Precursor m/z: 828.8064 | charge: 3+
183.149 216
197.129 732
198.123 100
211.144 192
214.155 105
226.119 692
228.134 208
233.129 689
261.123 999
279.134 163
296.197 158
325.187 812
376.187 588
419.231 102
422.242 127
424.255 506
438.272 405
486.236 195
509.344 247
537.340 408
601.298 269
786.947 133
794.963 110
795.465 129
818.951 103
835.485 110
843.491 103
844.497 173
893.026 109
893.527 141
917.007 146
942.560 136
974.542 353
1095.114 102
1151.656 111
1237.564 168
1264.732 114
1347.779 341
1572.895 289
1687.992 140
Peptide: VPVQIPVDRPYPVKVPVPQPYP (confidence 99%)
PTMs: none
Monoisotopic mass: 2483.3941 Da
Precursor error: +1.3 ppm
Matched intensity: 65%
Bonds covered: 10 of 21
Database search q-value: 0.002
From protein: Uncharacterized protein (HERILL_LOCUS8684, A0A7R8URU7)
Observed mass: 2483.397 Da
Residues the ladder does not order: V1-P2, P6-K14, P18-Q19, Y21-P22
Identified fragments: 279.134: y2, 376.187: y3, 601.298: y5, 974.542: y17^2+, 1095.114: y19^2+, 197.129: b2, 296.197: b3, 424.255: b4, 537.340: b5, 794.963: b14^2+, 1687.992: b15, 844.497: b15^2+, 893.026: b16^2+, 942.560: b17^2+, 261.123: y2-18, 486.236: y4-18, 917.007: y16-18^2+, 509.344: a5, 325.187: internal PVQ, 422.242: internal PVPQ, 438.272: internal PVQI, 795.465: b14^2+ iso1, 893.527: b16^2+ iso1

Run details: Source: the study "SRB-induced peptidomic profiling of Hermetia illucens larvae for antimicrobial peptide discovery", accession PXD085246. The sample is from Hermetia illucens. The sample: material: whole larvae; time: fifth-instar larvae, 24 h after challenge; treatment: untreated control; extract: 8 M urea lysate, ultrafiltration filtrate (peptides). These peptides were analyzed without prior protease digestion. Which instrument and fragmentation? Q Exactive HF-X and HCD.